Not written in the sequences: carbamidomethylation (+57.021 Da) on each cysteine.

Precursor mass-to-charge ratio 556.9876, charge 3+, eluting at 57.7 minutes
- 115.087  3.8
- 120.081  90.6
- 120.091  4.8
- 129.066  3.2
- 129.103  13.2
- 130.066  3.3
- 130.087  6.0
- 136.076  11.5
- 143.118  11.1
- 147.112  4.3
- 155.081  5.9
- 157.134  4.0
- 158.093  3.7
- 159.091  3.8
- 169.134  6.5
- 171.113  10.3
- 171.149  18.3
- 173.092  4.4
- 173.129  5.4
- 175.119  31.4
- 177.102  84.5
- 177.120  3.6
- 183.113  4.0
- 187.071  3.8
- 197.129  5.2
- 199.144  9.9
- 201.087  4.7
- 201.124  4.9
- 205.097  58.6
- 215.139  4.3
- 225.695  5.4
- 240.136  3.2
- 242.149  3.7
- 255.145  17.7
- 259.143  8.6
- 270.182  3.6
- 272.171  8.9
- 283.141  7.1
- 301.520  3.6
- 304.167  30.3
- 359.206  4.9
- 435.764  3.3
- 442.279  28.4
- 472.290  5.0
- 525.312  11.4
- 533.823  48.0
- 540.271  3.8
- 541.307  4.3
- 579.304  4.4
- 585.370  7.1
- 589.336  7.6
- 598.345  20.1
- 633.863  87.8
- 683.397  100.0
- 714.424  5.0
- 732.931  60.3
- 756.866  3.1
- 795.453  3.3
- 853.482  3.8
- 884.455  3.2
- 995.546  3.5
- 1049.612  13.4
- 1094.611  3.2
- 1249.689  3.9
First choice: GFVVAEPVRELLSPR, probability 99%
Precursor mass error: +3.0 ppm; Share of listed intensity explained: 83%; Backbone bonds with an ion: 12 of 14; Source protein: Pirin family protein (OGH68_33880, A0ABY6IG33); Precursor neutral mass: 1667.941 Da
Assignments:
- 115.087  3.8 [unassigned]
- 120.081  90.6 [imm. F]
- 120.091  4.8 [unassigned]
- 129.066  3.2 [unassigned]
- 129.103  13.2 [unassigned]
- 130.066  3.3 [unassigned]
- 130.087  6.0 [unassigned]
- 136.076  11.5 [unassigned]
- 143.118  11.1 [VA-CO internal]
- 147.112  4.3 [unassigned]
- 155.081  5.9 [unassigned]
- 157.134  4.0 [unassigned]
- 158.093  3.7 [y1-NH3+]
- 159.091  3.8 [unassigned]
- 169.134  6.5 [PV-CO internal]
- 171.113  10.3 [VA internal]
- 171.149  18.3 [VV-CO internal]
- 173.092  4.4 [AE-CO internal]
- 173.129  5.4 [LS-CO internal]
- 175.119  31.4 [y1+]
- 177.102  84.5 [a2+]
- 177.120  3.6 [unassigned]
- 183.113  4.0 [LS-H2O internal]
- 187.071  3.8 [unassigned]
- 197.129  5.2 [PV internal]
- 199.144  9.9 [VV internal]
- 201.087  4.7 [AE internal]
- 201.124  4.9 [LS internal]
- 205.097  58.6 [b2+]
- 215.139  4.3 [unassigned]
- 225.695  5.4 [unassigned]
- 240.136  3.2 [unassigned]
- 242.149  3.7 [unassigned]
- 255.145  17.7 [y2-NH3+]
- 259.143  8.6 [unassigned]
- 270.182  3.6 [VVA internal]
- 272.171  8.9 [y2+]
- 283.141  7.1 [unassigned]
- 301.520  3.6 [unassigned]
- 304.167  30.3 [b3+]
- 359.206  4.9 [y3+]
- 435.764  3.3 [y7++]
- 442.279  28.4 [unassigned]
- 472.290  5.0 [y4+]
- 525.312  11.4 [y9-NH3++]
- 533.823  48.0 [y9++]
- 540.271  3.8 [unassigned]
- 541.307  4.3 [unassigned]
- 579.304  4.4 [unassigned]
- 585.370  7.1 [y5+]
- 589.336  7.6 [y10-H2O++]
- 598.345  20.1 [y10++]
- 633.863  87.8 [y11++]
- 683.397  100.0 [y12++]
- 714.424  5.0 [y6+]
- 732.931  60.3 [y13++]
- 756.866  3.1 [unassigned]
- 795.453  3.3 [unassigned]
- 853.482  3.8 [y7-NH3+]
- 884.455  3.2 [unassigned]
- 995.546  3.5 [unassigned]
- 1049.612  13.4 [y9-NH3+]
- 1094.611  3.2 [unassigned]
- 1249.689  3.9 [y11-NH3+]

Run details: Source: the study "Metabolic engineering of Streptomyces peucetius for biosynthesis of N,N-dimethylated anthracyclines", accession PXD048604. Source species: Streptomyces peucetius subsp. caesius. For digestion, trypsin was used. Run on Q Exactive HF, fragmented with HCD.